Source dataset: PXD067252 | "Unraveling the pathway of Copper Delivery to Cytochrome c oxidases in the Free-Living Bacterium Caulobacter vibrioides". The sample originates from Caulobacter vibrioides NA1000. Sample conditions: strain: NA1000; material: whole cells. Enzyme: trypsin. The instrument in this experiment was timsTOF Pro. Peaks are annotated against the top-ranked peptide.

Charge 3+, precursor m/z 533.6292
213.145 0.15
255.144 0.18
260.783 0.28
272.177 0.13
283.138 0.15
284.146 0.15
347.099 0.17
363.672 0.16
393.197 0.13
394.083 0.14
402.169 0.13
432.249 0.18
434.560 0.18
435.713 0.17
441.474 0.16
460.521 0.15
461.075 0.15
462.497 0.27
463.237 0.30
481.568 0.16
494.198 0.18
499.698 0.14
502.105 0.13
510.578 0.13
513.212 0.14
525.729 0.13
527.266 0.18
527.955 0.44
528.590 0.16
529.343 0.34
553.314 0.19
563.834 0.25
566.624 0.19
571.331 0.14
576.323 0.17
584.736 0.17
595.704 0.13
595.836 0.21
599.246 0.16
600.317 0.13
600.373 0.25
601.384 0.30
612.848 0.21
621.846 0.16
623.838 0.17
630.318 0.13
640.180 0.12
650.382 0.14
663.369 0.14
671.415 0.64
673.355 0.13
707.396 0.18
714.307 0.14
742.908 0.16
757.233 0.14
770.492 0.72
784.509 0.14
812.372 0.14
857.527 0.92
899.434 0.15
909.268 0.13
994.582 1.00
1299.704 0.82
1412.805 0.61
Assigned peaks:
ion	m/z
y4	529.34
y5 +A	600.37
y6 +A	671.42
y7 +V	770.49
y8 +S	857.53
y9 +H	994.58
y10²⁺ +F	571.33
y11²⁺ +T	621.85
y12 +G	1299.70
y13 +L	1412.81
y11-H2O²⁺	612.85
a2	272.18
precursor-NH3³⁺	527.96
Best match: WLGTFHSVAAQILR - confident
Chemical formula: C75H115N21O18
Calculated mass: 1597.8729 Da
Matched intensity: 43%
Source protein: DNA 3'-5' helicase (uvrD, A0A0H3C7U0)
Protein positions: 120-133
Taxon: Caulobacter vibrioides
Observed mass: 1597.866 Da